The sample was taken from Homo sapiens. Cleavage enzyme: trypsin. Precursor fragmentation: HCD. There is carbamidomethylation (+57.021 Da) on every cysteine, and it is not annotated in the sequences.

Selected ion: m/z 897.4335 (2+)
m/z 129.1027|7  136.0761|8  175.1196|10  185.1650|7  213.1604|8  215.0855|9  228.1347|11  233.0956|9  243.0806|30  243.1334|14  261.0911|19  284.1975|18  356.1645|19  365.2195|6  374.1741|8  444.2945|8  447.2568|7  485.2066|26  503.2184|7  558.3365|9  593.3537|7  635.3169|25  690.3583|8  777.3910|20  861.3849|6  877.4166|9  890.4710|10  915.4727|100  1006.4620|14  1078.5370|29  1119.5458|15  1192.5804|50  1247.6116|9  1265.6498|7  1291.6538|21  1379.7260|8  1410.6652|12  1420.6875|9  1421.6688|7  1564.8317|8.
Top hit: [+42.0106]-SMLEVNYPMENGIVR, probability 0.99
Modified residues: acetylation on the N-terminus
Chemical formula: C77H124N20O25S2
Mass error: +2.0 ppm
Matched intensity: 65%
Bond coverage: 9 of 14
Neutral mass: 1792.852 Da
Order not shown by the fragments: S1-M2, P8-E10, G12-V14
Ions assigned:
175.12	y1
444.29	y4
558.34	y5
915.47	y8
1078.54	y9
1192.58	y10
1291.65	y11
1420.69	y12
261.09	b2
374.17	b3
503.22	b4
243.08	b2-H2O
356.16	b3-H2O
485.21	b4-H2O
861.38	b7-H2O
233.10	a2
185.17	internal-IV-CO
213.16	internal-IV
243.13	internal-LE
136.08	imm(Y)